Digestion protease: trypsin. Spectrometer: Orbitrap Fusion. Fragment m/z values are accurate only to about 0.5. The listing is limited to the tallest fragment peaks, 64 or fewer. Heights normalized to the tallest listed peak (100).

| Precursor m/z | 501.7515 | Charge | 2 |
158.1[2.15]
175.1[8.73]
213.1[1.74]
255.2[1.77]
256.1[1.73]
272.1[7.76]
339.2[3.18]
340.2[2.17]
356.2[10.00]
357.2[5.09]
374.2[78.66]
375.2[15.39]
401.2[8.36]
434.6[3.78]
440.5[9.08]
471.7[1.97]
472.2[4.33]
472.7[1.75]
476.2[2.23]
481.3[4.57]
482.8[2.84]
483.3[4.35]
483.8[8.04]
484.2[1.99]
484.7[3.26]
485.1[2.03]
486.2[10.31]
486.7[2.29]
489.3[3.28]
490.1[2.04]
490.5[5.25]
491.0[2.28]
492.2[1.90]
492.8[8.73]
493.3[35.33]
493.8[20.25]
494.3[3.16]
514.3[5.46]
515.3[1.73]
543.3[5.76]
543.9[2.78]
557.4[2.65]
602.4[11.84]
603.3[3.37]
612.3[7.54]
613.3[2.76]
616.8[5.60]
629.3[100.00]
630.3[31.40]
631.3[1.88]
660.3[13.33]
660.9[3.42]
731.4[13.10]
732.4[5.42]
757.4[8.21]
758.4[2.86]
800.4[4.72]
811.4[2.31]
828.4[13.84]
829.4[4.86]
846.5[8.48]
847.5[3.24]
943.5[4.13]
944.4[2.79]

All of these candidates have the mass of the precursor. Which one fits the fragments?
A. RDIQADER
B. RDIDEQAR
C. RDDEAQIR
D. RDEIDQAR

D: RDEIDQAR. Matched b and y ions: 6 for A, 8 for B, 6 for C and 12 for D.

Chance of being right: 0.99
Labelled peaks: 158.1 -> y1-17, 175.1 -> y1, 255.2 -> b2-17, 272.1 -> b2, 356.2 -> y3-18, 374.2 -> y3, 375.2 -> y3 iso1, 401.2 -> b3, 472.2 -> y4-17, 489.3 -> y4, 492.8 -> p-18(2+), 514.3 -> b4, 515.3 -> b4 iso1, 602.4 -> y5, 603.3 -> y5 iso1, 612.3 -> b5-17, 613.3 -> b5-17 iso1, 629.3 -> b5, 630.3 -> b5 iso1, 731.4 -> y6, 732.4 -> y6 iso1, 757.4 -> b6, 758.4 -> b6 iso1, 800.4 -> a7, 811.4 -> b7-17, 828.4 -> b7, 846.5 -> y7, 847.5 -> y7 iso1